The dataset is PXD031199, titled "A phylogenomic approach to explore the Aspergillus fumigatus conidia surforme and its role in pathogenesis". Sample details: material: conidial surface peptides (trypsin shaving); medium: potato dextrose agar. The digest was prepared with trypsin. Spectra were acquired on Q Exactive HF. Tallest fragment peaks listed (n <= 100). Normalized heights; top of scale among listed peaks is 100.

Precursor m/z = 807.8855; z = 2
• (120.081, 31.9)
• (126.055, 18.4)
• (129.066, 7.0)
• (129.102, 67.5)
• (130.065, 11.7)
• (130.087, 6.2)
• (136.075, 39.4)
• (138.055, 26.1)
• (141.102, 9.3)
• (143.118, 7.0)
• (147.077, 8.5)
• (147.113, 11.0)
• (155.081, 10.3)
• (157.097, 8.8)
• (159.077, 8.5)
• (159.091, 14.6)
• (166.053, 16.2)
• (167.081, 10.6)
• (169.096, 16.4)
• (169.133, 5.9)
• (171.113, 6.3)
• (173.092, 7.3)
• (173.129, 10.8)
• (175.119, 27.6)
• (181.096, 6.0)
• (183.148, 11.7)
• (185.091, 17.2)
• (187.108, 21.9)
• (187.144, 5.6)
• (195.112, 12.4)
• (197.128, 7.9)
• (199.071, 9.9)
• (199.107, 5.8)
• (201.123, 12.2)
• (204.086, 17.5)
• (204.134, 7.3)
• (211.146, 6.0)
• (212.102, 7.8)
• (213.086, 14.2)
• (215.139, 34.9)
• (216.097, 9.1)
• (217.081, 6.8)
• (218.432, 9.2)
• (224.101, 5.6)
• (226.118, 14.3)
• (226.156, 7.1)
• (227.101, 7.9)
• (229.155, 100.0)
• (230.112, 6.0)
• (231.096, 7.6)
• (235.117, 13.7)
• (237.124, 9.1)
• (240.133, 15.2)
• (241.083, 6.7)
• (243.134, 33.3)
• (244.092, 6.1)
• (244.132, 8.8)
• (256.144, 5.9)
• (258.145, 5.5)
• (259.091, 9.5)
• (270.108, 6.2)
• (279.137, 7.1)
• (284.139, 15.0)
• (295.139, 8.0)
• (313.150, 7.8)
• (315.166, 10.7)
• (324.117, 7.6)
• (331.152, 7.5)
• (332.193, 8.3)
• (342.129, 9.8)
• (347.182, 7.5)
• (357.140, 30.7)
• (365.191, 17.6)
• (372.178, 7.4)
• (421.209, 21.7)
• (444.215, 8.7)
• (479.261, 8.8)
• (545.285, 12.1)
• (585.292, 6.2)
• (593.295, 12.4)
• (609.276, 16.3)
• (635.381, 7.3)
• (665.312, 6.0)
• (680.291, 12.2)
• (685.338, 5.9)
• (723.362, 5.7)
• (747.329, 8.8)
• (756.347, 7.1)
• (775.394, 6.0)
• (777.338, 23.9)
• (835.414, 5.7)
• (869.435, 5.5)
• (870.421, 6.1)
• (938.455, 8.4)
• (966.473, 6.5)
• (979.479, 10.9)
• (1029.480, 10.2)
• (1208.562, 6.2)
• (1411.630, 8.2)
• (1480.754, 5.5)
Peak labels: 147.11 y1 | 204.13 y2 | 332.19 y3 | 479.26 y4 | 979.48 y9 | 243.13 b2 | 372.18 b3 | 1411.63 b12 | 129.10 y1-H2O | 130.09 y1-NH3 | 187.11 y2-NH3 | 315.17 y3-NH3 | 215.14 a2 | 120.08 Imm-F | 136.08 Imm-Y
Top candidate: IEETYGSLENFQGK
Confidence in the match: fairly confident
Chemical formula: C71H107N17O26 | Theoretical neutral mass: 1613.7573 Da | Error: -0.5 ppm | Intensity explained: 24% | Cleavages seen: 7 of 13 | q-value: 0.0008 | Protein: Superoxide dismutase (NFIA_104620, A1CWH2) | Precursor neutral mass: 1613.756 Da